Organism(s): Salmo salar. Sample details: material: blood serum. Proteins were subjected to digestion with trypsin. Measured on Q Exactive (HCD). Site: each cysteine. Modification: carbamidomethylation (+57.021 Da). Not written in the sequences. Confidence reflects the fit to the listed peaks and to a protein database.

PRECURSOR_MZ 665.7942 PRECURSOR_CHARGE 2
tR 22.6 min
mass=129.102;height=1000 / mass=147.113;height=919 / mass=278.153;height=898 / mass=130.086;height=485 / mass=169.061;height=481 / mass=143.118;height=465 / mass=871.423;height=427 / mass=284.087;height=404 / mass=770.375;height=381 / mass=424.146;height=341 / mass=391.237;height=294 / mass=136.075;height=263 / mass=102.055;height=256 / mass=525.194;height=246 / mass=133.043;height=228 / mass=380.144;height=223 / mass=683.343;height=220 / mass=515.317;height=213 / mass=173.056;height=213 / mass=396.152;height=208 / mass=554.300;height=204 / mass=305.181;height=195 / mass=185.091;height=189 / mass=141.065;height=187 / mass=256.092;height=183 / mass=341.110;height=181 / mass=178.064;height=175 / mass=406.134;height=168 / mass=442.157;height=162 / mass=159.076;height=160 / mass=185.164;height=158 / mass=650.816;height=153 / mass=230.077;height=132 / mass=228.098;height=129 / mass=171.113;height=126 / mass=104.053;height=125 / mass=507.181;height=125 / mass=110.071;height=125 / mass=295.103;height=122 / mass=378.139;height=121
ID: EGDGTTSEYIMK [confident, 99%]
Formula: C55H87N13O23S
Calculated monoisotopic mass: 1329.5758 Da
Explained intensity: 66%
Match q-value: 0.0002
Protein match: Carboxypeptidase N subunit 2 (zgc:153913, A0A1S3QZ02)
Species: Salmo salar
Interpreted peaks: {"a1": 102.055, "M immonium": 104.053, "y1-H2O": 129.102, "y1-NH3": 130.086, "Y immonium": 136.075, "y1": 147.113, "a2": 159.076, "b2-H2O": 169.061, "internal GD": 173.056, "internal GDG": 230.077, "y2": 278.153, "b3-H2O": 284.087, "b4-H2O": 341.110, "internal SEY": 380.144, "y3": 391.237, "b5-H2O": 442.157, "y4": 554.300, "y5": 683.343, "y6": 770.375, "y7": 871.423}